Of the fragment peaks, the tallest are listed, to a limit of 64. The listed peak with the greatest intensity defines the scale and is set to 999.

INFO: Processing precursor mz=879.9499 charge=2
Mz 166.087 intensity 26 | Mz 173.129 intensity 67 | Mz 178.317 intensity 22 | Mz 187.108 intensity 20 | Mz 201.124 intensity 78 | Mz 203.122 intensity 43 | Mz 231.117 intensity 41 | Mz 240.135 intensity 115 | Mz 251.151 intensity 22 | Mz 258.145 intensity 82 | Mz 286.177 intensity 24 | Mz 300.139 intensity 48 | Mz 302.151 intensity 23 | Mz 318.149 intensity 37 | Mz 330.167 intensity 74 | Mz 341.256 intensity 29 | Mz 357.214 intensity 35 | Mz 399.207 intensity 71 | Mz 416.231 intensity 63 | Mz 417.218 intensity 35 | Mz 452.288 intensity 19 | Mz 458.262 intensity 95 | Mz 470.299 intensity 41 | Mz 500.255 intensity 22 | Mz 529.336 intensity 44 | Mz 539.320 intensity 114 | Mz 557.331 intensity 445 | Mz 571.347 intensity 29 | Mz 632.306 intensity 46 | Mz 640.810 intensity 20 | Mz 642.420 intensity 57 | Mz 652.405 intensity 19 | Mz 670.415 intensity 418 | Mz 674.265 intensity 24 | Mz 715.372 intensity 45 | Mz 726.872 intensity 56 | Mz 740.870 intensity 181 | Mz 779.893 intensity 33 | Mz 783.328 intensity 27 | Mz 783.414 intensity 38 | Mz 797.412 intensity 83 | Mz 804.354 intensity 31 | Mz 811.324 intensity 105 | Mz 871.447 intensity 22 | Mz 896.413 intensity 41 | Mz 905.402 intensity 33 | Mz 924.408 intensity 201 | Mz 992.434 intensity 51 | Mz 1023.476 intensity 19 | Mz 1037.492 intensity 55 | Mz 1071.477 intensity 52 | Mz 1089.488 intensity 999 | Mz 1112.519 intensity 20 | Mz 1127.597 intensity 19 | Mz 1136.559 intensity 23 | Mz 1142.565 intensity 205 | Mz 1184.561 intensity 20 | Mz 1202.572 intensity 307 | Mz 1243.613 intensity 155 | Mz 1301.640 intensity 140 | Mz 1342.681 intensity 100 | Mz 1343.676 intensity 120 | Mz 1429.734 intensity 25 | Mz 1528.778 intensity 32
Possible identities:
1) SIEKVIPSTGDSEHLF | 0.99
PTMs: none
Molecular formula: C78H123N19O27
Precursor error: +0.9 ppm
Explained intensity: 72%
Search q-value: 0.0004
Organism: Homo sapiens
Matched peaks:
| m/z | ion |
|---|---|
| 166.087 | y1 |
| 416.231 | y3 |
| 632.306 | y5 |
| 804.354 | y7 |
| 905.402 | y8 |
| 992.434 | y9 |
| 1089.488 | y10 |
| 1202.572 | y11 |
| 1301.640 | y12 |
| 1429.734 | y13 |
| 715.372 | y13++ |
| 779.893 | y14++ |
| 201.124 | b2 |
| 330.167 | b3 |
| 458.262 | b4 |
| 557.331 | b5 |
| 670.415 | b6 |
| 1127.597 | b11 |
| 1343.676 | b13 |
| 740.870 | b14++ |
| 797.412 | b15++ |
| 1071.477 | y10-H2O |
| 1184.561 | y11-H2O |
| 539.320 | b5-H2O |
| 652.405 | b6-H2O |
| 173.129 | a2 |
| 529.336 | a5 |
| 642.420 | a6 |
| 240.135 | internal EK-H2O |
| 251.151 | internal HL |
| 258.145 | internal EK |
| 341.256 | internal KVI |
| 357.214 | internal EKV |
| 470.299 | internal IEKV |

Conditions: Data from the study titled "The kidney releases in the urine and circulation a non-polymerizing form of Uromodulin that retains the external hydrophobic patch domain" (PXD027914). Species of origin: Homo sapiens. Proteolytic enzyme: chymotrypsin. Fragmentation technique: HCD.